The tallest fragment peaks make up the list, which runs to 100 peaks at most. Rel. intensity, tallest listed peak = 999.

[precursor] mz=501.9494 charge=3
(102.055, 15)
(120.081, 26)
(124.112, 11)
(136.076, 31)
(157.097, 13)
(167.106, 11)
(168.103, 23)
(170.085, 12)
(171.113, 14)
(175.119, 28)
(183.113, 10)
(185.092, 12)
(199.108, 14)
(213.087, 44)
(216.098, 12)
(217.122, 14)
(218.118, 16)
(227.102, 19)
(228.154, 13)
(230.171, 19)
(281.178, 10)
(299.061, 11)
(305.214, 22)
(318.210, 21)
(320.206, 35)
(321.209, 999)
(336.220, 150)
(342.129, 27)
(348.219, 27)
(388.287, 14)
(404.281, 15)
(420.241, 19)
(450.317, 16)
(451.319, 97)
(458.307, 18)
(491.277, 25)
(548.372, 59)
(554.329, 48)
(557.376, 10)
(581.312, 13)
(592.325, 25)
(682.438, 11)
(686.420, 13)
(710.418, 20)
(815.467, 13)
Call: [TMTpro]-DATPEEVLVAR (90%)
Calculated mass: 1502.8265 Da
Mass error: -0.1 ppm
Explained intensity: 9%
Bonds covered: 8 of 10
Neutral mass: 1502.826 Da
Stretches of unproven order: L8-A10
Peak annotations:
* 102.06 = E immonium
* 175.12 = y1
* 305.21 = whole tag
* 420.24 = b1
* 458.31 = y4
* 491.28 = b2
* 557.38 = y5
* 592.33 = b3
* 686.42 = y6
* 815.47 = y7

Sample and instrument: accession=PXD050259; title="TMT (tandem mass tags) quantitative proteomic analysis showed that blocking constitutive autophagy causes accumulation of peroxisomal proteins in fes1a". Source organism: Arabidopsis thaliana. Conditions of this sample: material: seedlings; medium: MS solid medium. Cleaved with trypsin. Acquisition: HCD on Q Exactive HF.